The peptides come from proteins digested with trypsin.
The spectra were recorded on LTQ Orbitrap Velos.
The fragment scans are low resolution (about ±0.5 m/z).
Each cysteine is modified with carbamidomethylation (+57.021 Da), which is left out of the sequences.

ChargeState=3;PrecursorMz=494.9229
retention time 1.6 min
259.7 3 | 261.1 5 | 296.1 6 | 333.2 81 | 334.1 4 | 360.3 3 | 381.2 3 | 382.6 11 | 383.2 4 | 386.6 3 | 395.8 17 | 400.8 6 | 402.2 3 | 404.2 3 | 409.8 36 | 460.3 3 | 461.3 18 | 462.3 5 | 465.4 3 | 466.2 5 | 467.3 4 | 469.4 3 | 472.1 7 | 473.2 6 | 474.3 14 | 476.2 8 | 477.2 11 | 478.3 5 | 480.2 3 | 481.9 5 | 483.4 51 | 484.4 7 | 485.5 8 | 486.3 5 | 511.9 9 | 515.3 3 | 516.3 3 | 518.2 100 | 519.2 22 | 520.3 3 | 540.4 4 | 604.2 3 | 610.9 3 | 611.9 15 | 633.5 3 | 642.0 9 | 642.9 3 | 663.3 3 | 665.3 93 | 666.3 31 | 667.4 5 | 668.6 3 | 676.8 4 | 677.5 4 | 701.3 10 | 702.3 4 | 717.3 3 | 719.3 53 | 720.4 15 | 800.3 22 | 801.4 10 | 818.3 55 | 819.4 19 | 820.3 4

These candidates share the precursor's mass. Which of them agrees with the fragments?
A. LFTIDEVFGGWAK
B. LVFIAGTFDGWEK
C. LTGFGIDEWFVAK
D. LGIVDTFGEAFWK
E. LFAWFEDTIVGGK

Answer: A (LFTIDEVFGGWAK).

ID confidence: confident, 99%
Matched peaks:
y5: 518.2
y6: 665.3
y6++: 333.2
b7: 818.3
b6: 719.3
b8++: 483.4
b7++: 409.8
y6 isotope: 666.3
b7-H2O: 800.3
y5 isotope: 519.2
b7 isotope: 819.4
y4: 461.3
y11++: 611.9
b6 isotope: 720.4
b8-H2O++: 474.3
y7++: 382.6
b6-H2O: 701.3
b7-H2O isotope: 801.4
b9++: 511.9
y4 isotope: 462.3
b2: 261.1
b6-H2O isotope: 702.3
y3: 404.2